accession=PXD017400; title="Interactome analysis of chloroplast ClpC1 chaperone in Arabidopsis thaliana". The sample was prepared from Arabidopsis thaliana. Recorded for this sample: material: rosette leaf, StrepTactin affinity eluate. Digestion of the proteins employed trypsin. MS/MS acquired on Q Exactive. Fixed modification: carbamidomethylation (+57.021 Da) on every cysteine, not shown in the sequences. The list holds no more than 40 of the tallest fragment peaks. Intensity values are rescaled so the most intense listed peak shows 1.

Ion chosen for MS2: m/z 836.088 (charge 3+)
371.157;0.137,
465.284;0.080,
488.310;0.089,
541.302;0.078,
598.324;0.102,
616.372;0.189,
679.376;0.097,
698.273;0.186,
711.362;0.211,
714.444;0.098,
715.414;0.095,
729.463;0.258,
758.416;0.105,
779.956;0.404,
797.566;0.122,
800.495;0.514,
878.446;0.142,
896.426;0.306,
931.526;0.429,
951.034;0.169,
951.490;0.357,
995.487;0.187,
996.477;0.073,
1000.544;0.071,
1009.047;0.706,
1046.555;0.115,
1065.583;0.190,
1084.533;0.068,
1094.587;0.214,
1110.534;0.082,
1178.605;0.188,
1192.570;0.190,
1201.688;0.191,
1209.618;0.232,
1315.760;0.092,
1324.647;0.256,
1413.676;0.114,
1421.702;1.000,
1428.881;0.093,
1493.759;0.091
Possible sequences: {"GTGIVTSVPSDAPDDYMALQDLIK": "90%"}
Modifications: none
Chemical formula: C109H176N26O39S
Monoisotopic mass: 2505.2309 Da
Backbone bonds with an ion: 10 of 23
Observed mass: 2505.242 Da
What each peak is: 371.157 is PSDA internal | 488.310 is y4 | 598.324 is b7-H2O | 616.372 is y5 | 711.362 is y12^2 | 729.463 is y6 | 800.495 is y7 | 896.426 is y16^2 | 931.526 is y8 | 1094.587 is y9 | 1192.570 is y10-NH3 | 1209.618 is y10 | 1324.647 is y11 | 1421.702 is y12